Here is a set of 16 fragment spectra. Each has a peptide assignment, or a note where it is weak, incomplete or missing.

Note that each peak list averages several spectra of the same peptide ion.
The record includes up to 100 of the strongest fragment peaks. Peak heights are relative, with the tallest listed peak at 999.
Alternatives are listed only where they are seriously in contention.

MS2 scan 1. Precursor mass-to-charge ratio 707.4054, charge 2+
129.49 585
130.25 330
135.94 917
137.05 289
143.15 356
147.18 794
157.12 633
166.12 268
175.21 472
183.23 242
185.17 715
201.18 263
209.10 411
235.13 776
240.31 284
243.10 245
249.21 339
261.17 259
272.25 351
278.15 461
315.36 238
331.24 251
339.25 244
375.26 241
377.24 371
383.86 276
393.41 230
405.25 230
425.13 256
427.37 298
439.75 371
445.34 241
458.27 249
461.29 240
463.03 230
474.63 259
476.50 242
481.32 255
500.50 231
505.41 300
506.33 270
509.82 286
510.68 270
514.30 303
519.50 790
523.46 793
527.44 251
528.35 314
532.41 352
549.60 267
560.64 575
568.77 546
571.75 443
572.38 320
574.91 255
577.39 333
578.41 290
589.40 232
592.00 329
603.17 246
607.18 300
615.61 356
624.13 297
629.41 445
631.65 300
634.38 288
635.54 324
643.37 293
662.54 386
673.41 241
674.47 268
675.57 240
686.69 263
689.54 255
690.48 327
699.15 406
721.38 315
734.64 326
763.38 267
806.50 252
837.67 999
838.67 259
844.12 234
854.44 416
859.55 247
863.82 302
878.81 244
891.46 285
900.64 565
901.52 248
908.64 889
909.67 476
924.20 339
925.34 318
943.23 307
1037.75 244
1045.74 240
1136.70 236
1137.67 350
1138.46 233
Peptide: ALSPHAPLIHVMK, 99%
Backbone bonds with an ion: 10 of 12
Peak identities: 147.18 -> y1, 278.15 -> y2, 377.24 -> y3, 514.30 -> y4, 837.67 -> y7, 908.64 -> y8, 1045.74 -> y9, 523.46 -> y9++, 615.61 -> y11++, 185.17 -> b2, 272.25 -> b3, 506.33 -> b5, 577.39 -> b6, 674.47 -> b7, 900.64 -> b9, 1037.75 -> b10, 1136.70 -> b11, 261.17 -> y2-NH3, 157.12 -> a2, 838.67 -> y7 M+1, 901.52 -> b9 M+1, 909.67 -> y8 M+1

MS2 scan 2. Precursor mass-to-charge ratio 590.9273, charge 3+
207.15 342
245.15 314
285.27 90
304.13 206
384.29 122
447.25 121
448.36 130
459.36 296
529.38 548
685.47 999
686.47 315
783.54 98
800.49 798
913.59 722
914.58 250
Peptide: DAYDDM[Oxidation]MLDGVKPER, 55%; DAYDDMM[Oxidation]LDGVKPER, 35%
Peak identities, assuming the first: 304.13 -> y2, 529.38 -> y4, 685.47 -> y6, 800.49 -> y7, 913.59 -> y8, 384.29 -> y3-NH3, 783.54 -> y7-NH3, 448.36 -> y8-H2O++, 447.25 -> b4-H2O, 686.47 -> y6 M+1, 914.58 -> y8 M+1

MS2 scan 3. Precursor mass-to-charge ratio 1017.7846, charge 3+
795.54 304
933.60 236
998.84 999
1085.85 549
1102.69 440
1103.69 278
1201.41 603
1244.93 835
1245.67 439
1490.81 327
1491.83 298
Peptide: C[Carbamidomethyl]GMSGASAC[Carbamidomethyl]SSPASHLSWDGIHLTEAAYK, 90%
Backbone bonds with an ion: 7 of 28
Peak identities: 795.54 -> y7, 1102.69 -> y10, 1490.81 -> y13, 998.84 -> y18++, 1085.85 -> y20++, 1201.41 -> y22++, 1244.93 -> y23++, 1103.69 -> y10 M+1, 1491.83 -> y13 M+1

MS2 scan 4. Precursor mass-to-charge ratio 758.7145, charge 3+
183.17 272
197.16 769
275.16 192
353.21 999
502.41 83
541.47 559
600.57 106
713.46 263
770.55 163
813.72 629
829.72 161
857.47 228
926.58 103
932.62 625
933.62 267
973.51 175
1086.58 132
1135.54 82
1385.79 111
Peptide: ELQYDLDNN[Deamidated]VHYLDIAPLK, 30%; ELQYDLDN[Deamidated]NVHYLDIAPLK, 25%; another sequence or form, 45%
Peak identities, assuming the first: 541.47 -> y5, 932.62 -> y8, 813.72 -> y14++, 353.21 -> b3-H2O, 973.51 -> b8-H2O, 933.62 -> y8 M+1

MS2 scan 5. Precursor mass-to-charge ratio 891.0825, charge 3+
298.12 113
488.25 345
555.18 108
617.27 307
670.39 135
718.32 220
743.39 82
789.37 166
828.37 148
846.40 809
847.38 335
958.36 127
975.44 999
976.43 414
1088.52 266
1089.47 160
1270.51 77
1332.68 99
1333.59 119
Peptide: ELAPESINENNGADEIEGATEVVDR, 90%
Backbone bonds with an ion: 8 of 24
Peak identities: 488.25 -> y4, 617.27 -> y5, 718.32 -> y6, 789.37 -> y7, 846.40 -> y8, 975.44 -> y9, 1088.52 -> y10, 1332.68 -> y12, 670.39 -> b13++, 828.37 -> y8-H2O, 958.36 -> y9-NH3 or y18-NH3++, 847.38 -> y8 M+1, 976.43 -> y9 M+1, 1089.47 -> y10 M+1

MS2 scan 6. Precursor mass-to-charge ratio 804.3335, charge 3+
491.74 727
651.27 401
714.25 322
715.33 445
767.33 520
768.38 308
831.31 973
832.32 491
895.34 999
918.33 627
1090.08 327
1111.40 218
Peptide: APDDEADKAEEEESPM[Oxidation]M[Oxidation]ETVR, 90%
Backbone bonds with an ion: 5 of 20
Peak identities: 651.27 -> y5, 895.34 -> y7, 491.74 -> y8++, 1111.40 -> y9, 714.25 -> b7, 715.33 -> b13++

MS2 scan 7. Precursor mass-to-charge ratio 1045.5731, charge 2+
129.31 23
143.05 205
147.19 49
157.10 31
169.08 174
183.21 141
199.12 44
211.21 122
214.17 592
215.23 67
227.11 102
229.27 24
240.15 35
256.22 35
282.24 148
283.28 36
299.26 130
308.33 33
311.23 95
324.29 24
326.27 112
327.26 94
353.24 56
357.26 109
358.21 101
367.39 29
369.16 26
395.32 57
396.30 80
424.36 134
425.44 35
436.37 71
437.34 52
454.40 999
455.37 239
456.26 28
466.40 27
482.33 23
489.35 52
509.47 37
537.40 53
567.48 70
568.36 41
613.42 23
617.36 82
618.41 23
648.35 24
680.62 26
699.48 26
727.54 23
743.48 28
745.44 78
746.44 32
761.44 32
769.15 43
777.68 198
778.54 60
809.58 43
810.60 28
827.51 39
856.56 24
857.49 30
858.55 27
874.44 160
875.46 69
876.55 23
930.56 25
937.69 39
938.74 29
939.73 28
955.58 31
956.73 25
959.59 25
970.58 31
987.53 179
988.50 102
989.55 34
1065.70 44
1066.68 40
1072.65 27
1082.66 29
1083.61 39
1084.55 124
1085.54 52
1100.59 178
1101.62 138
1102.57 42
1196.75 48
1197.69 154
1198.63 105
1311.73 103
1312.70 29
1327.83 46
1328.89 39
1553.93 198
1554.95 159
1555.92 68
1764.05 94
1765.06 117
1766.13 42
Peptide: AAALPLPEMMQQEIIPPLK, 99%
Backbone bonds with an ion: 15 of 18
Peak identities: 147.19 -> y1, 357.26 -> y3, 454.40 -> y4, 567.48 -> y5, 680.62 -> y6, 809.58 -> y7, 937.69 -> y8, 1065.70 -> y9, 1196.75 -> y10, 1327.83 -> y11, 1553.93 -> y13, 777.68 -> y13++, 1764.05 -> y15, 143.05 -> b2, 214.17 -> b3, 327.26 -> b4, 424.36 -> b5, 537.40 -> b6, 436.37 -> y4-H2O, 745.44 -> b8-H2O, 299.26 -> a4, 396.30 -> a5, 509.47 -> a6, 425.44 -> b5 M+1, 455.37 -> y4 M+1, 810.60 -> y7 M+1, 938.74 -> y8 M+1, 1328.89 -> y11 M+1, 1554.95 -> y13 M+1, 1765.06 -> y15 M+1

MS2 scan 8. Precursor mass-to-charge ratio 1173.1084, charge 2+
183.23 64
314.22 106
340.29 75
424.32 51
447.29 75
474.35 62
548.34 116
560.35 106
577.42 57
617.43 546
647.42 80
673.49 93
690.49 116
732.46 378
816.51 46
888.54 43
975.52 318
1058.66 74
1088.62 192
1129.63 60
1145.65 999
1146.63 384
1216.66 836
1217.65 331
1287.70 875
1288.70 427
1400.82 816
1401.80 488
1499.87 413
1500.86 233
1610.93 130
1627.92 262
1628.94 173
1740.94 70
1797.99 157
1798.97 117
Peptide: AAELYGLQVLAAGIQDDAGNVTR, 99%
Backbone bonds with an ion: 12 of 22
Peak identities: 617.43 -> y6, 732.46 -> y7, 975.52 -> y9, 1088.62 -> y10, 1145.65 -> y11, 1216.66 -> y12, 1287.70 -> y13, 1400.82 -> y14, 1499.87 -> y15, 1627.92 -> y16, 1740.94 -> y17, 1797.99 -> y18, 548.34 -> b5, 1058.66 -> b10, 1129.63 -> b11, 1610.93 -> y16-NH3, 577.42 -> a6, 690.49 -> a7, 1146.63 -> y11 M+1, 1217.65 -> y12 M+1, 1288.70 -> y13 M+1, 1401.80 -> y14 M+1, 1500.86 -> y15 M+1, 1628.94 -> y16 M+1, 1798.97 -> y18 M+1

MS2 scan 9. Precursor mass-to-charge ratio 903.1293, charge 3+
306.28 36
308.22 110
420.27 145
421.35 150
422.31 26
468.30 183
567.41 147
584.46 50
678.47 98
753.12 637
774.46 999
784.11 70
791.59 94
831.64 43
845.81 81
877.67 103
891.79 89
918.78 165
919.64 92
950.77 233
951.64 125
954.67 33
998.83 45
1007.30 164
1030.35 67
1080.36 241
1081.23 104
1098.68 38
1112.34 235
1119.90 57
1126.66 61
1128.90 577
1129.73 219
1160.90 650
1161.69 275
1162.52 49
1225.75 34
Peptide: C[Carbamidomethyl]VKPPIIYGDVSRPNPM[Oxidation]TVFWSK, 85%; another sequence or form, 15%
Backbone bonds with an ion: 6 of 22
Peak identities: 420.27 -> y3, 567.41 -> y4, 950.77 -> y16++, 1007.30 -> y17++, 1112.34 -> y19++, 1160.90 -> y20++, 774.46 -> y20+++, 831.64 -> y14-H2O++, 468.30 -> b4-NH3, 678.47 -> b6-NH3, 954.67 -> b8-NH3, 1126.66 -> b10-NH3, 1225.75 -> b11-NH3, 791.59 -> b7-NH3 or b14++

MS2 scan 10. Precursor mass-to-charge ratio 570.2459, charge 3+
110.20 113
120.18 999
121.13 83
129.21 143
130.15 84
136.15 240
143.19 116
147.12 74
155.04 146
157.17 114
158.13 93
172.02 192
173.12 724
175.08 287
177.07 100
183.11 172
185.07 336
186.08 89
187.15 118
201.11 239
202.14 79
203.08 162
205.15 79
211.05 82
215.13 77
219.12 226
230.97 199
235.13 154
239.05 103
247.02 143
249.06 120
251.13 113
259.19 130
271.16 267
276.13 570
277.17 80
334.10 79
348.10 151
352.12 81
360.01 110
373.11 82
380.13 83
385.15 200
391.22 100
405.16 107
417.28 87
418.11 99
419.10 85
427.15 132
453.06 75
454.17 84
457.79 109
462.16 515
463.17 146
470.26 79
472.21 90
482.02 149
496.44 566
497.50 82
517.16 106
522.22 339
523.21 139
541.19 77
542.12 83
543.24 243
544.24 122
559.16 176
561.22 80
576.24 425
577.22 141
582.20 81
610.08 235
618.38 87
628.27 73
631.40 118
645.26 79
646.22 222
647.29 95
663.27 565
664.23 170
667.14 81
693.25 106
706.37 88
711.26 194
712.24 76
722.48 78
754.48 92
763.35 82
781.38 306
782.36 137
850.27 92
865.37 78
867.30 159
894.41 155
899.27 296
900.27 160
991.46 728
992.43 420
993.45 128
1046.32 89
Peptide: DDELHTMGFSNGETR, 99%
Backbone bonds with an ion: 11 of 14
Peak identities: 175.08 -> y1, 276.13 -> y2, 405.16 -> y3, 462.16 -> y4, 576.24 -> y5, 663.27 -> y6, 867.30 -> y8, 230.97 -> b2, 360.01 -> b3, 711.26 -> b6, 899.27 -> b8, 1046.32 -> b9, 559.16 -> y5-NH3, 645.26 -> y6-H2O, 646.22 -> y6-NH3, 541.19 -> y10-H2O++, 693.25 -> b6-H2O, 582.20 -> a5, 203.08 -> a2 or y3++, 120.18 -> Imm-F, 463.17 -> y4 M+1, 577.22 -> y5 M+1, 647.29 -> y6-NH3 M+1, 664.23 -> y6 M+1, 712.24 -> b6 M+1, 900.27 -> b8 M+1

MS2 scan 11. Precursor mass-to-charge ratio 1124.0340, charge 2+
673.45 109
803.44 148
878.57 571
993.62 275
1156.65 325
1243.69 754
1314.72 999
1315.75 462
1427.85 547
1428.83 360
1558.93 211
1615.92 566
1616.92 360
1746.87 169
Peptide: AMALNMGMLASYDQSVELFR, 90%
Backbone bonds with an ion: 9 of 19
Peak identities: 878.57 -> y7, 993.62 -> y8, 1156.65 -> y9, 1243.69 -> y10, 1314.72 -> y11, 1427.85 -> y12, 1558.93 -> y13, 1615.92 -> y14, 1746.87 -> y15, 803.44 -> b8-NH3, 1315.75 -> y11 M+1, 1428.83 -> y12 M+1, 1616.92 -> y14 M+1

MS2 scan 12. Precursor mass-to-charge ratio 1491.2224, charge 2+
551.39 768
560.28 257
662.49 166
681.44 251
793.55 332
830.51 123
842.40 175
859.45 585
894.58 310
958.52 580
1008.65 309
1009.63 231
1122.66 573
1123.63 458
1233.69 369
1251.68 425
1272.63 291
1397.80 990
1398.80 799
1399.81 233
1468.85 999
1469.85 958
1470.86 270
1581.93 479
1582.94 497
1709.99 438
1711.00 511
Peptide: DALEAEDDVSQVQLAFQNNTLEGSFIK, 90%
Backbone bonds with an ion: 11 of 26
Peak identities: 551.39 -> y5, 793.55 -> y7, 894.58 -> y8, 1008.65 -> y9, 1122.66 -> y10, 1397.80 -> y12, 1468.85 -> y13, 1581.93 -> y14, 1709.99 -> y15, 859.45 -> b8, 958.52 -> b9, 1272.63 -> b12, 662.49 -> y6-H2O, 1233.69 -> y11-NH3, 842.40 -> b8-NH3, 1009.63 -> y9 M+1, 1123.63 -> y10 M+1, 1398.80 -> y12 M+1, 1469.85 -> y13 M+1, 1582.94 -> y14 M+1, 1711.00 -> y15 M+1

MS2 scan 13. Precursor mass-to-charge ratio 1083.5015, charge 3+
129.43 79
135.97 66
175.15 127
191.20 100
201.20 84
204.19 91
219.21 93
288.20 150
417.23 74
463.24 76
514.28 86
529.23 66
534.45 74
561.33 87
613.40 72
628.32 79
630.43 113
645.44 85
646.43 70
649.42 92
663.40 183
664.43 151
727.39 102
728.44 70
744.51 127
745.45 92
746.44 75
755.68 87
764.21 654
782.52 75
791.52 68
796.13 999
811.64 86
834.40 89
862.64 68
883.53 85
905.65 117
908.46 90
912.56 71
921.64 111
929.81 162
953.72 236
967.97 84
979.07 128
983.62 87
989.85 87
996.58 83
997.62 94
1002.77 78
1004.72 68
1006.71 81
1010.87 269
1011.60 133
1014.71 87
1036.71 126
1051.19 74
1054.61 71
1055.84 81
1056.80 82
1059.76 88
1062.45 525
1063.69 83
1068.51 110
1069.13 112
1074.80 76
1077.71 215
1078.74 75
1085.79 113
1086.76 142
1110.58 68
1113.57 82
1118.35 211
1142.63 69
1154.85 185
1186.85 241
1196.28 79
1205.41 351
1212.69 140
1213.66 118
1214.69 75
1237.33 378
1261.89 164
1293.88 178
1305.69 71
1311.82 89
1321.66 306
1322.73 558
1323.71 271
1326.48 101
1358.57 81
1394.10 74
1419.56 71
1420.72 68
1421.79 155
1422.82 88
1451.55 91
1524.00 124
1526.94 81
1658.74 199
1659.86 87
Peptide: AFEDAEITHVDDTVDPVRDM[Oxidation]ETISEELR, 99%
Backbone bonds with an ion: 14 of 27
Peak identities: 175.15 -> y1, 288.20 -> y2, 417.23 -> y3, 796.13 -> y13++, 953.72 -> y16++, 1068.51 -> y18++, 1118.35 -> y19++, 1186.85 -> y20++, 791.52 -> y20+++, 1237.33 -> y21++, 1293.88 -> y22++, 1358.57 -> y23++, 1394.10 -> y24++, 929.81 -> y24+++, 1451.55 -> y25++, 967.97 -> y25+++, 219.21 -> b2, 463.24 -> b4, 534.45 -> b5, 663.40 -> b6, 1113.57 -> b10, 1658.74 -> b15, 529.23 -> y4-NH3, 201.20 -> b2-H2O, 1054.61 -> b19-H2O++, 191.20 -> a2, 1010.87 -> y17++ or y26+++, 1077.71 -> p-H2O+++, 1659.86 -> b15 M+1

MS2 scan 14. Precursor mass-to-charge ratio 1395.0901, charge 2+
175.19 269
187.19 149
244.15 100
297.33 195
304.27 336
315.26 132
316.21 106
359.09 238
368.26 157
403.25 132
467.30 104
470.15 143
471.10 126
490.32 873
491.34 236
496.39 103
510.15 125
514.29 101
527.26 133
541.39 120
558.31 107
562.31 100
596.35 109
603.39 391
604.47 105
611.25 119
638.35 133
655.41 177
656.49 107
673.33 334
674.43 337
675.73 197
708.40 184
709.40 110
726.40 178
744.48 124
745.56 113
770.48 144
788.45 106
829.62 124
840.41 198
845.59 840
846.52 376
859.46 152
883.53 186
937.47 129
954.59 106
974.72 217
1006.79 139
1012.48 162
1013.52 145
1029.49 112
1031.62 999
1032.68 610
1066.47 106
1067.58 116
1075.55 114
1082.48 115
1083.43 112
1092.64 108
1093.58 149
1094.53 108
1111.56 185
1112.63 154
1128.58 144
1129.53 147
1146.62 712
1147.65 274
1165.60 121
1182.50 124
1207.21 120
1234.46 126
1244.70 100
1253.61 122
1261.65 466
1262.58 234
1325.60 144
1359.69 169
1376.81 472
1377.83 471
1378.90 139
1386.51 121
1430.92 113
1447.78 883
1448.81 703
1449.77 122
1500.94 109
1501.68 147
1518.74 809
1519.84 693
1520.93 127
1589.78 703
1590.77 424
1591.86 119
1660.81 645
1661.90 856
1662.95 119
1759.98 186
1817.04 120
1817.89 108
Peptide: DGGEEGQANN[Deamidated]GVAAAADDDGEGNALSVER, 70%; DGGEEGQAN[Deamidated]NGVAAAADDDGEGNALSVER, 30%
Peak identities, assuming the first: 175.19 -> y1, 304.27 -> y2, 403.25 -> y3, 490.32 -> y4, 603.39 -> y5, 674.43 -> y6, 788.45 -> y7, 845.59 -> y8, 1031.62 -> y10, 1146.62 -> y11, 1261.65 -> y12, 1376.81 -> y13, 1447.78 -> y14, 1518.74 -> y15, 1589.78 -> y16, 1660.81 -> y17, 1759.98 -> y18, 1817.04 -> y19, 359.09 -> b4, 673.33 -> b7, 744.48 -> b8, 1129.53 -> b12, 770.48 -> y7-H2O, 1128.58 -> y11-H2O, 1501.68 -> y15-NH3, 470.15 -> b5-H2O, 527.26 -> b6-H2O, 726.40 -> b8-H2O, 840.41 -> b9-H2O, 1012.48 -> b11-H2O, 1111.56 -> b12-H2O, 1182.50 -> b13-H2O, 1253.61 -> b14-H2O, 1325.60 -> b15-NH3, 491.34 -> y4 M+1, 604.47 -> y5 M+1, 846.52 -> y8 M+1, 1032.68 -> y10 M+1, 1112.63 -> b12-H2O M+1, 1147.65 -> y11 M+1, 1262.58 -> y12 M+1, 1377.83 -> y13 M+1, 1448.81 -> y14 M+1, 1519.84 -> y15 M+1, 1590.77 -> y16 M+1, 1817.89 -> y19 M+1

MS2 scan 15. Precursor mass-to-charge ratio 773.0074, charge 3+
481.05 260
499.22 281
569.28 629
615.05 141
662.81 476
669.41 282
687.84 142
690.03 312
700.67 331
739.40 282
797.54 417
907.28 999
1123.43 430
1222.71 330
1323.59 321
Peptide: DDTAPN[Deamidated]GNAHTVDPNEVAHADR, 70%; DDTAPNGN[Deamidated]AHTVDPNEVAHADR, 15%; DDTAPNGNAHTVDPN[Deamidated]EVAHADR, 5%
Peak identities, assuming the first: 569.28 -> y5, 797.54 -> y7, 1123.43 -> y10, 1222.71 -> y11, 1323.59 -> y12, 615.05 -> b6, 481.05 -> y4-NH3, 662.81 -> y12++ or y19+++

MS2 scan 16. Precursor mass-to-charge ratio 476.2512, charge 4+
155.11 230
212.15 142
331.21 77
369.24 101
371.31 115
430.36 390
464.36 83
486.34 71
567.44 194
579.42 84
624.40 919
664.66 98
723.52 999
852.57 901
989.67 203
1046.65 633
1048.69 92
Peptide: ADAEVATVVGHEVGHAIAR, 90%
Backbone bonds with an ion: 8 of 18
Peak identities: 430.36 -> y4, 567.44 -> y5, 624.40 -> y6, 723.52 -> y7, 852.57 -> y8, 989.67 -> y9, 1046.65 -> y10, 486.34 -> b5, 664.66 -> y13-H2O++, 369.24 -> b4-H2O

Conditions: Material from Zea mays was analysed. Ion dissociation was performed by HCD. Fragment masses are of low resolution, good to about 0.5 m/z.